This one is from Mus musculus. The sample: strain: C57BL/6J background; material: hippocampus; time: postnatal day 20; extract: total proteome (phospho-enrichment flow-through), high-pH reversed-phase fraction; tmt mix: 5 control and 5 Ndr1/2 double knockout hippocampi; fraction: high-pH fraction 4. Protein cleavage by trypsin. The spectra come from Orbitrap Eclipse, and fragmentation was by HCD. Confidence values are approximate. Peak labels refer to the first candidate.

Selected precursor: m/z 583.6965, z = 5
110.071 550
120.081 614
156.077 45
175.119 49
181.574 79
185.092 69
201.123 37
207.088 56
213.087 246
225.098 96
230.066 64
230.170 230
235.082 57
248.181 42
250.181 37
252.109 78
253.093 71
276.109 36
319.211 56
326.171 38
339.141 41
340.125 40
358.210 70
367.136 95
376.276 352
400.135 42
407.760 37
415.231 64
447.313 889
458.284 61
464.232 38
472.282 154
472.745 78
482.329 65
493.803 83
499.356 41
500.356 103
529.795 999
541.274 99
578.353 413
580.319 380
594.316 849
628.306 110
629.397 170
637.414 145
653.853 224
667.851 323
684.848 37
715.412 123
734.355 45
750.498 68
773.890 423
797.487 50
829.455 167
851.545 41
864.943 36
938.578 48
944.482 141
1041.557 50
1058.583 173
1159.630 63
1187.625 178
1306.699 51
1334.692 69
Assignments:
* 376.276 = y(1)
* 447.313 = y(2)
* 578.353 = y(3)
* 715.412 = y(4)
* 358.210 = y(4) 2+
* 829.455 = y(5)
* 415.231 = y(5) 2+
* 944.482 = y(6)
* 472.745 = y(6) 2+
* 541.274 = y(7) 2+
* 628.306 = y(9) 2+
* 684.848 = y(10) 2+
* 499.356 = b(2)
* 250.181 = b(2) 2+
* 407.760 = b(5) 2+
* 472.282 = b(6) 2+
* 1058.583 = b(7)
* 529.795 = b(7) 2+
* 1187.625 = b(8)
* 594.316 = b(8) 2+
* 1334.692 = b(9)
* 667.851 = b(9) 2+
* 773.890 = b(11) 2+
* 464.232 = y(6)-NH3 2+
* 482.329 = b(2)-NH3
* 629.397 = b(3)-NH3
* 797.487 = b(5)-NH3
* 1041.557 = b(7)-NH3
* 864.943 = b(13)-H2O 2+
* 1159.630 = a(8)
* 1306.699 = a(9)
* 185.092 = internal-PD-CO
* 201.123 = internal-LS
* 207.088 = internal-SH-H2O
* 213.087 = internal-PD
* 225.098 = internal-SH
* 252.109 = internal-NH
* 253.093 = internal-HN[Deamidated]
* 326.171 = internal-PDL
* 340.125 = internal-SHN[Deamidated]
* 367.136 = internal-HN[Deamidated]N
* 110.071 = imm(H)
* 120.081 = imm(F)
* 230.170 = cleaved tag
Possible identities:
#1 [TMT6plex]-LRFPAEDEFPDLSSHN[Deamidated]NHMAK[TMT6plex] (confidence 0.98)
Mods: a TMT 6/10/11-plex tag on the N-terminus, deamidation on N16 and a TMT 6/10/11-plex tag on K21; Precursor error: -0.8 ppm; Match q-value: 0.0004; Protein: Creatine kinase B-type (Ckb, Q04447); Protein positions: 12-32; Neutral mass: 2913.446 Da